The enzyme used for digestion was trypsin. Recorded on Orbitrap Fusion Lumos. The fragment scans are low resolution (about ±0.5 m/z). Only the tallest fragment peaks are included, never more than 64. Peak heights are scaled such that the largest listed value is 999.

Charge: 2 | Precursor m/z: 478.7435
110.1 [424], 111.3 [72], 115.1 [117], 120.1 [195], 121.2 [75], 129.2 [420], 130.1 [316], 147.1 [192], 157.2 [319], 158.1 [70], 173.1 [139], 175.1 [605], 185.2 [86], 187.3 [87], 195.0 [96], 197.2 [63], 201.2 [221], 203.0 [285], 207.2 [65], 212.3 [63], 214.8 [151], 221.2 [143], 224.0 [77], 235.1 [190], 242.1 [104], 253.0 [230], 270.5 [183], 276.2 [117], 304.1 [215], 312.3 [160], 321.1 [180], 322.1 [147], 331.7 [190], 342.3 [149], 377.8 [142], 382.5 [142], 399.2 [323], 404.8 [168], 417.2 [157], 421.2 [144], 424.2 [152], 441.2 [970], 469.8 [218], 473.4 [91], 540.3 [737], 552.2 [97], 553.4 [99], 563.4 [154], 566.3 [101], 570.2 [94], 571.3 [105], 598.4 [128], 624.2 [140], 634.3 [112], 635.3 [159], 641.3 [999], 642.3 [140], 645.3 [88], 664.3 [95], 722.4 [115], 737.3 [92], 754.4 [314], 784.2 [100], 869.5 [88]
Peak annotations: Imm-H = 110.1, y1-H2O = 157.2, y1 or a2 = 175.1, b2 = 203.0, y2 = 304.1, y6++ = 377.8, b4-H2O = 399.2, b4 = 417.2, y3-NH3 = 424.2, y3 = 441.2, p-H2O++ = 469.8, y4 = 540.3, b6-H2O = 635.3, y5 = 641.3, y5 isotope = 642.3, y6 = 754.4, y7 = 869.5
Sequence: SDLTVHER, probability 99%
Mods: none | Theoretical neutral mass: 955.4723 Da | Error: +0.1 ppm | Matched intensity: 50% | Cleavages seen: 6 of 7 | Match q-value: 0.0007 | Stretches of unproven order: E7-R8